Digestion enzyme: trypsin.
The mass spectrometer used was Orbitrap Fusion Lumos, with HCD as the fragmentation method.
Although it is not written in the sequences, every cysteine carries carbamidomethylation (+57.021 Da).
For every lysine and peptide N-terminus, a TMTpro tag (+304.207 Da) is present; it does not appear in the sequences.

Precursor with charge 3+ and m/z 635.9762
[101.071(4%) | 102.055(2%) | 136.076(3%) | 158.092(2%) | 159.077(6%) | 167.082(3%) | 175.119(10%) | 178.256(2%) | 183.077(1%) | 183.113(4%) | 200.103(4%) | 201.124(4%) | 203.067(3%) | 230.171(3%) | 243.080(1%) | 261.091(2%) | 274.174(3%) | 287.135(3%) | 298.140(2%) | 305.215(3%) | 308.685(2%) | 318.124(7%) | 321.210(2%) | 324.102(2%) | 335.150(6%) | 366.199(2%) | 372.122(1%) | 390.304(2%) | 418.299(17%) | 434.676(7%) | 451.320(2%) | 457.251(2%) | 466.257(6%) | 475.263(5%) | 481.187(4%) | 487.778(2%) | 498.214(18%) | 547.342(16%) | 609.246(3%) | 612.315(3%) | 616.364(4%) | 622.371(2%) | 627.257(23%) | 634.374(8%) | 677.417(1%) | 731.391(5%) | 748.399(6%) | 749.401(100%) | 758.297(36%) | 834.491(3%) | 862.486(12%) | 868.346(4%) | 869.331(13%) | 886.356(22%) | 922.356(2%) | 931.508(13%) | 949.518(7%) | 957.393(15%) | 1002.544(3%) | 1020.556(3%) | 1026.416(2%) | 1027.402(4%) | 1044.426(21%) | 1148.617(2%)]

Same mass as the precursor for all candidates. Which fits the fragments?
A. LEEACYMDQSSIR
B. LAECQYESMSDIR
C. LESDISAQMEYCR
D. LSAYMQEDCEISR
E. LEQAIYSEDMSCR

The answer is C, LESDISAQMEYCR. b and y ions with a match: 3 for A, 2 for B, 16 for C, 2 for D and 4 for E.

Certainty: very high
Peak labels: {"immonium Q": 101.071, "immonium E": 102.055, "immonium Y": 136.076, "y1-NH3": 158.092, "internal SA": 159.077, "y1": 175.119, "internal IS-H2O": 183.113, "internal AQ": 200.103, "internal IS": 201.124, "internal SD": 203.067, "internal ME-H2O": 243.080, "internal ME": 261.091, "internal SAQ": 287.135, "intact tag": 305.215, "y2-NH3": 318.124, "internal YC": 324.102, "y2": 335.150, "a1": 390.304, "b1": 418.299, "y6-H2O++": 434.676, "y3-NH3": 481.187, "y3": 498.214, "b2": 547.342, "y4-H2O": 609.246, "b3-H2O": 616.364, "y4": 627.257, "b3": 634.374, "b4-H2O": 731.391, "b4": 749.401, "y5": 758.297, "a5": 834.491, "b5": 862.486, "y6-H2O": 868.346, "y6-NH3": 869.331, "y6": 886.356, "b6-H2O": 931.508, "b6": 949.518, "y7": 957.393, "b7-H2O": 1002.544, "b7": 1020.556, "y8-H2O": 1026.416, "y8-NH3": 1027.402, "y8": 1044.426, "b8": 1148.617}